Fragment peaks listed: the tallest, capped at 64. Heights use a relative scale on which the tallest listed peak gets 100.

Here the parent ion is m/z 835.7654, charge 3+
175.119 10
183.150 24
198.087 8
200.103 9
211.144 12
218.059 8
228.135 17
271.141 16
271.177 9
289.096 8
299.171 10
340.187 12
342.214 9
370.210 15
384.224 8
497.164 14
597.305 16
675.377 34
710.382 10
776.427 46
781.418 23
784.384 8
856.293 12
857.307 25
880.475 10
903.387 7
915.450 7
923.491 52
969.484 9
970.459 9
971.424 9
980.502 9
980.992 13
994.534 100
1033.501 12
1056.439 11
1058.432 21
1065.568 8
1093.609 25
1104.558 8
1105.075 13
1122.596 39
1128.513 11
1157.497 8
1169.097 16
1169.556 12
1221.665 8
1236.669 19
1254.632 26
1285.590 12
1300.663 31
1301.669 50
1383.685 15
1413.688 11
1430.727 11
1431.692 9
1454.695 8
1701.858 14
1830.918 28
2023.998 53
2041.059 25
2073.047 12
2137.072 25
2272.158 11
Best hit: VAGAAISSHM(+15.99)DIDKVAFTGSTVVGR
How sure: 0.90
Mods: oxidation on M10
Chemical formula: C107H177N31O36S
Calculated monoisotopic mass: 2504.2693 Da
Cleavages seen: 10 of 24
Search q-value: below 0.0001
Neutral mass: 2504.274 Da
Order not fixed by the main ion series: V1-G3, I6-I12, D13-K14, G19-G24
Fragment assignments:
- y1, 175.119
- internal AGA, 200.103
- b3, 228.135
- internal AGAA, 271.141
- a4, 271.177
- b4, 299.171
- a5, 342.214
- b5, 370.210
- y7, 675.377
- y8, 776.427
- y9, 923.491
- y10, 994.534
- y11, 1093.609
- b12, 1169.556
- b18, 1830.918
Likely co-fragmented peptide: GC(+57.02)AEMGANVAITYASR [z=2] - b2 218.059, b3 289.096, y6 710.382, y7 781.418, y10 1065.568, y11 1122.596

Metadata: Origin (species): Sordaria macrospora. Conditions of this sample: strain: R19027 (wild type); genotype: wild type; genome: PRJNA391581; material: mycelium; time: 7 days; medium: BMM liquid medium; method: trypsin digestion, pH 8. Protease for the digest: trypsin.